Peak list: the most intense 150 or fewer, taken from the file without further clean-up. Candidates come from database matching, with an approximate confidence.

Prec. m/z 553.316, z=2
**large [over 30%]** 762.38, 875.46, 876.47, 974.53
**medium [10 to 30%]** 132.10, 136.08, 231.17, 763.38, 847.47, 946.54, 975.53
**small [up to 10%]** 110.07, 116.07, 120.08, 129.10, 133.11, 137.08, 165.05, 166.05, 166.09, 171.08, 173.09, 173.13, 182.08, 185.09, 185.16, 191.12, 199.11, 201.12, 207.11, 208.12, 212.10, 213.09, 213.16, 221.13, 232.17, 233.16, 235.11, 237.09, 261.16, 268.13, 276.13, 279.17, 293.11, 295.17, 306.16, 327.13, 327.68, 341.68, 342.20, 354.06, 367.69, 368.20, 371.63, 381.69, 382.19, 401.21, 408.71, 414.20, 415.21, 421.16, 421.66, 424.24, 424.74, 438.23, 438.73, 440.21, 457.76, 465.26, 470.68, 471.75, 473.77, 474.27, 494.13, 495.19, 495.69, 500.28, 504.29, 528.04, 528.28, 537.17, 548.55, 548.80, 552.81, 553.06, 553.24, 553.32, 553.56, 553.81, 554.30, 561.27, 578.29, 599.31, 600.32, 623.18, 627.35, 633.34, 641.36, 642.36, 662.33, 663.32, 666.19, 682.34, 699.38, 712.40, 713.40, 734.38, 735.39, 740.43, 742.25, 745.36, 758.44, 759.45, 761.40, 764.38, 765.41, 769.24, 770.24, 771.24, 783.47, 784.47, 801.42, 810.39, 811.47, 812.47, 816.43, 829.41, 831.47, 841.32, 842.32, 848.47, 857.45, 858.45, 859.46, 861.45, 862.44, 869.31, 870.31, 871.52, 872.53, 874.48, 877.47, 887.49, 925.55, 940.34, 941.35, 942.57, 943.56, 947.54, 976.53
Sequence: YAIREEIVL
Assignment confidence: 0.99
Monoisotopic mass: 1104.6179 Da; From protein: AP-2 complex subunit alpha-1 (AP2A1, O95782); Species: Homo sapiens; Observed mass: 1104.617 Da; Residues whose order the peaks leave open: none
Matched peaks:
| m/z | ion |
|---|---|
| 875.46 | b7 |
| 762.38 | b6 |
| 876.47 | b7 13C |
| 974.53 | b8 |
| 763.38 | b6 13C |
| 975.53 | b8 13C |
| 132.10 | y1 |
| 946.54 | a8 |
| 231.17 | y2 |
| 136.08 | imm. Y |
| 847.47 | a7 |
| 381.69 | b6^2+ |
| 207.11 | a2 |
| 947.54 | a8 13C |
| 871.52 | y7 |
| 848.47 | a7 13C |
| 734.38 | a6 |
| 235.11 | b2 |
| 877.47 | b7 13C2 |
| 382.19 | b6^2+ 13C |
| 872.53 | y7 13C |
| 942.57 | y8 |
| 758.44 | y6 |
| 528.28 | internal IREE |
| 213.16 | y2-18 |
| 504.29 | b4 |
| 438.23 | b7^2+ |
| 740.43 | y6-18 |
| 976.53 | b8 13C2 |
| 633.34 | b5 |
| 943.56 | y8 13C |
| 232.17 | y2 13C |
| 764.38 | b6 13C2 |
| 858.45 | b7-18 13C |
| 438.73 | b7^2+ 13C |
| 857.45 | b7-18 |
| 735.39 | a6 13C |
| 208.12 | a2 13C |
| 133.11 | y1 13C |
| 759.45 | y6 13C |
| 137.08 | imm. Y 13C |
| 859.46 | b7-18 13C2 |
| 745.36 | b6-17 |
| 342.20 | internal EIV |

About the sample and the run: organism=Homo sapiens. Conditions of this sample: extract: HLA-I bound peptides (immunoprecipitation). The experiment did not involve protease digestion of the sample. Spectra from Orbitrap Fusion Lumos, fragmentation method HCD.